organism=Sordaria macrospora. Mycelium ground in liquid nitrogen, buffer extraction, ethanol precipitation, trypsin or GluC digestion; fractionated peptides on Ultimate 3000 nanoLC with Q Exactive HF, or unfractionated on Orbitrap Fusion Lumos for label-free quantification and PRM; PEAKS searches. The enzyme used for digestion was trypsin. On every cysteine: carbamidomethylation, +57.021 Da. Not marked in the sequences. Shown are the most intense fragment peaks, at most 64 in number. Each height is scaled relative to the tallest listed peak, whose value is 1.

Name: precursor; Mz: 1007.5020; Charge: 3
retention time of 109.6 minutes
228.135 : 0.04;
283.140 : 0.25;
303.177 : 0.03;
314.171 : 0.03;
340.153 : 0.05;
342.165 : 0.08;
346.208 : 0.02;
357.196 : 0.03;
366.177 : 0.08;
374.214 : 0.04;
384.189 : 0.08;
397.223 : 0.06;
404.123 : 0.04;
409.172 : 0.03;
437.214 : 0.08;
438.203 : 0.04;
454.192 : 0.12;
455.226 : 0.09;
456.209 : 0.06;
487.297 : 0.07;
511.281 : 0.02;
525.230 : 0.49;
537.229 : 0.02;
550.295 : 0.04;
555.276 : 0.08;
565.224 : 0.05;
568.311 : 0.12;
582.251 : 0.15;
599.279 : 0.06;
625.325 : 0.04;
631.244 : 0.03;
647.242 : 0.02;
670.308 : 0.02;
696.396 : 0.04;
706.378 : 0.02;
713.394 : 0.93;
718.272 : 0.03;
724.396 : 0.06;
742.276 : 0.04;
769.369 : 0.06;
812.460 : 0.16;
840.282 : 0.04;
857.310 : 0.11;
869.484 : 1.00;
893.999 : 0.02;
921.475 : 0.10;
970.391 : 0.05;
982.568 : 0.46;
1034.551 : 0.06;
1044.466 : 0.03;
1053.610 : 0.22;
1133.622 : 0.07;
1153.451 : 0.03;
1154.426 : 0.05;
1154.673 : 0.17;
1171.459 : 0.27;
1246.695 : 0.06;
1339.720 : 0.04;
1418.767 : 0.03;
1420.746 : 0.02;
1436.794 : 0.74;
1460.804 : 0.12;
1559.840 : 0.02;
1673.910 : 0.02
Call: QDLNAGCDLNSPWLPGQTAIGVPEIAAGR [highly likely]
Chemical formula: C130H206N38O43S
Monoisotopic mass: 3019.4822 Da
Error: +0.7 ppm
Share of listed intensity explained: 77%
Cleavages seen: 11 of 28
Measured neutral mass: 3019.484 Da
Order taken from the database: Q1-G6, C7-L14, G16-T18, P23-E24, A27-R29
Annotated peaks:
228.135 : 0.04 <int. LN>;
283.140 : 0.25 <int. PGQ>;
303.177 : 0.03 <y3>;
314.171 : 0.03 <int. EIA>;
340.153 : 0.05 <b3-17>;
342.165 : 0.08 <n/a>;
346.208 : 0.02 <n/a>;
357.196 : 0.03 <y7^2+>;
366.177 : 0.08 <n/a>;
374.214 : 0.04 <y4>;
384.189 : 0.08 <int. PGQT>;
397.223 : 0.06 <int. PWL>;
404.123 : 0.04 <int. AGCD>;
409.172 : 0.03 <n/a>;
437.214 : 0.08 <n/a>;
438.203 : 0.04 <n/a>;
454.192 : 0.12 <b4-17>;
455.226 : 0.09 <int. PGQTA>;
456.209 : 0.06 <n/a>;
487.297 : 0.07 <y5>;
511.281 : 0.02 <n/a>;
525.230 : 0.49 <b5-17>;
537.229 : 0.02 <n/a>;
550.295 : 0.04 <n/a>;
555.276 : 0.08 <n/a>;
565.224 : 0.05 <n/a>;
568.311 : 0.12 <int. PGQTAI>;
582.251 : 0.15 <b6-17>;
599.279 : 0.06 <b6>;
625.325 : 0.04 <n/a>;
631.244 : 0.03 <n/a>;
647.242 : 0.02 <n/a>;
670.308 : 0.02 <n/a>;
696.396 : 0.04 <n/a>;
706.378 : 0.02 <n/a>;
713.394 : 0.93 <y7>;
718.272 : 0.03 <n/a>;
724.396 : 0.06 <n/a>;
742.276 : 0.04 <b7-17>;
769.369 : 0.06 <n/a>;
812.460 : 0.16 <y8>;
840.282 : 0.04 <n/a>;
857.310 : 0.11 <b8-17>;
869.484 : 1.00 <y9>;
893.999 : 0.02 <n/a>;
921.475 : 0.10 <n/a>;
970.391 : 0.05 <b9-17>;
982.568 : 0.46 <y10>;
1034.551 : 0.06 <n/a>;
1044.466 : 0.03 <n/a>;
1053.610 : 0.22 <y11>;
1133.622 : 0.07 <n/a>;
1153.451 : 0.03 <n/a>;
1154.426 : 0.05 <n/a>;
1154.673 : 0.17 <n/a>;
1171.459 : 0.27 <b11-17>;
1246.695 : 0.06 <n/a>;
1339.720 : 0.04 <y14>;
1418.767 : 0.03 <y15-18>;
1420.746 : 0.02 <n/a>;
1436.794 : 0.74 <y15>;
1460.804 : 0.12 <n/a>;
1559.840 : 0.02 <n/a>;
1673.910 : 0.02 <n/a>